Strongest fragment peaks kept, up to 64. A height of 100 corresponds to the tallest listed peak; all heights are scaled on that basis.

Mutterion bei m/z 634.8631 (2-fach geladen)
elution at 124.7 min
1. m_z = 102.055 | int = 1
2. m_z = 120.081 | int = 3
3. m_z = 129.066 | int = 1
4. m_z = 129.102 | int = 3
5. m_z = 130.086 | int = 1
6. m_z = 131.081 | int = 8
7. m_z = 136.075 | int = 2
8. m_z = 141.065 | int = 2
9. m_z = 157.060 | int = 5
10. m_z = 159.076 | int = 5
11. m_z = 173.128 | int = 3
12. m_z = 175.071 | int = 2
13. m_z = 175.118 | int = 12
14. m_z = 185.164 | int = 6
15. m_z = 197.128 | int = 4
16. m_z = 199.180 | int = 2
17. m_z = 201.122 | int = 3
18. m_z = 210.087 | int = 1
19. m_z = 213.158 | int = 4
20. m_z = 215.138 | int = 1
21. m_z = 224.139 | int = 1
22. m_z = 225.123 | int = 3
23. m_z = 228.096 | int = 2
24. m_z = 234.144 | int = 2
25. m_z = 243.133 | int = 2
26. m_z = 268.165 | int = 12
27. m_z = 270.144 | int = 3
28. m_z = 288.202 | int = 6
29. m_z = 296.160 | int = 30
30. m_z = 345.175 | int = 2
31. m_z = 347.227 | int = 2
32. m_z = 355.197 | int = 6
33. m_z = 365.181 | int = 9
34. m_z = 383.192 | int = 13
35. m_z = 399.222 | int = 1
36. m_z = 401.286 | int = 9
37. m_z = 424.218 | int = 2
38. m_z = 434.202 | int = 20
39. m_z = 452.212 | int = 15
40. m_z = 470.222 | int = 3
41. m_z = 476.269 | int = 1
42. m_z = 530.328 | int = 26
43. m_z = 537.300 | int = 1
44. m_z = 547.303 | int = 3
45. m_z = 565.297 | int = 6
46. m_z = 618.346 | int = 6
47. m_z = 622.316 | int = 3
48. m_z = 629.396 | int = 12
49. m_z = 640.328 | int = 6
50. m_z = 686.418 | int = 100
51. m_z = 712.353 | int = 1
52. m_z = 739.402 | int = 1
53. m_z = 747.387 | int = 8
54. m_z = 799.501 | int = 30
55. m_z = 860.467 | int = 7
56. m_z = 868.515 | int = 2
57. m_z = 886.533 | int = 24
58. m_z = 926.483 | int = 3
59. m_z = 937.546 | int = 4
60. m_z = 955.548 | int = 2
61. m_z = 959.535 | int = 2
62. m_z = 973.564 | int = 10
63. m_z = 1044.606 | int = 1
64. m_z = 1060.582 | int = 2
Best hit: [-17.0265]-QLASSLGVELLR (prob. 99%)
Mods: cyclisation to pyroglutamate on the N-terminus
Molecular formula: C56H97N15O18
Mass error: -1.5 ppm
Peaks accounted for: 686.42 (y6), 296.16 (b3), 799.50 (y7), 530.33 (y4), 886.53 (y8), 452.21 (b5-H2O), 383.19 (b4), 629.40 (y5), 175.12 (y1), 268.17 (a3), 973.56 (y9), 365.18 (b4-H2O), 401.29 (y3), 131.08 (int AS-CO), 565.30 (b6-H2O), 288.20 (y2), 640.33 (b7), 355.20 (a4), 157.06 (int SS-H2O), 159.08 (int AS), 197.13 (a2), 173.13 (int SL-CO), 201.12 (int SL), 225.12 (b2), 470.22 (b5), 622.32 (b7-H2O), 868.52 (y8-H2O), 141.07 (int AS-H2O), 243.13 (int EL), 175.07 (int SS), 345.18 (int SSLG), 955.55 (y9-H2O), 1044.61 (y10), 399.22 (int LGVE), 102.06 (immonium E), 215.14 (int EL-CO), 739.40 (b8)
Further peaks fit a co-eluting peptide: IVDDLSSLTVLEAAELSK, charge 3, m/z 635.01; its peaks: 213.16 (b2), 234.14 (y2), 347.23 (y3), 476.27 (y4), 547.30 (y5), 618.35 (y6), 747.39 (y7), 860.47 (y8), 959.54 (y9), 1060.58 (y10)

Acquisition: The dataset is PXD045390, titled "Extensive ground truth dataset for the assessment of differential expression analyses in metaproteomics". A ground-truth metaproteomics dataset built to benchmark statistical methods for differential protein abundance. Six microbes were grown in biological quadruplicate under one or two conditions (temperature, light, medium, or closely related strains) and their peptides were mixed at defined ratios into three background matrices (mouse feces, sterile corn root, gnotobiotic mouse feces), giving 13 mixes of different complexity in quadruplicate; pure cultures were also measured. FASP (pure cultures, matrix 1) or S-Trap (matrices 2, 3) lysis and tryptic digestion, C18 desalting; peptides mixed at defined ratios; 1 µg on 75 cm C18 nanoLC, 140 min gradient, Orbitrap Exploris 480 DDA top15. The protease here was trypsin. Acquisition: HCD on Orbitrap Exploris 480.